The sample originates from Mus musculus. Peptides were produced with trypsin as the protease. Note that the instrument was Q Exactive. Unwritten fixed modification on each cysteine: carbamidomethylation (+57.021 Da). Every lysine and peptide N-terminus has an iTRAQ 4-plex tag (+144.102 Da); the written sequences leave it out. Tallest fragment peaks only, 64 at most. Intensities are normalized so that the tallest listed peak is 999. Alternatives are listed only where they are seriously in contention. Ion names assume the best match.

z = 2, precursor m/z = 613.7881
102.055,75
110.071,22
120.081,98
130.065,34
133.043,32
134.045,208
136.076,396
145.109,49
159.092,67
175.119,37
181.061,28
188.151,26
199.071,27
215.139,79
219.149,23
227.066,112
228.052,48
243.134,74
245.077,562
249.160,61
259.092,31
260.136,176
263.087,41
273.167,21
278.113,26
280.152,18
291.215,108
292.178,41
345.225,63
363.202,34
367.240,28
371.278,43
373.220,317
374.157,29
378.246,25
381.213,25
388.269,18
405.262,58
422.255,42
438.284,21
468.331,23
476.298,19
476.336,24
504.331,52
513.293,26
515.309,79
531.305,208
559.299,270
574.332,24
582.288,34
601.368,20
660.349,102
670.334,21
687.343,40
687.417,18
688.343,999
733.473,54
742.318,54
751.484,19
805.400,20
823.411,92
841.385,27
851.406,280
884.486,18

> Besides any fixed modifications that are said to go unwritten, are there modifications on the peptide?
The answer is no.

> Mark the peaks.
134.045 (y1 +D), 263.087 (y2 +E), 260.136 (b1 +D), 373.220 (b2 +L), 559.299 (b3 +W), 688.343 (b4 +E), 851.406 (b5 +Y), 245.077 (y2-H2O), 670.334 (b4-H2O), 345.225 (a2), 531.305 (a3), 660.349 (a4), 823.411 (a5), 215.139 (int. IE-CO), 243.134 (int. IE), 102.055 (imm. E), 136.076 (imm. Y), 159.092 (imm. W), 145.109 (cleaved tag)

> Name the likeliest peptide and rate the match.
DLWEYIED (99%)

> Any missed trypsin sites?
Count: 0.

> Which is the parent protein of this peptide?
E3 ubiquitin-protein ligase ARIH1 (Arih1, Q9Z1K5), residues 548 to 555.

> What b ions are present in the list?
b1, b2, b3, b4 and b5.

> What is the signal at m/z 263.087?
At m/z 263.087 the ion is y2, which denotes the last 2 residues (ED), charge 1+.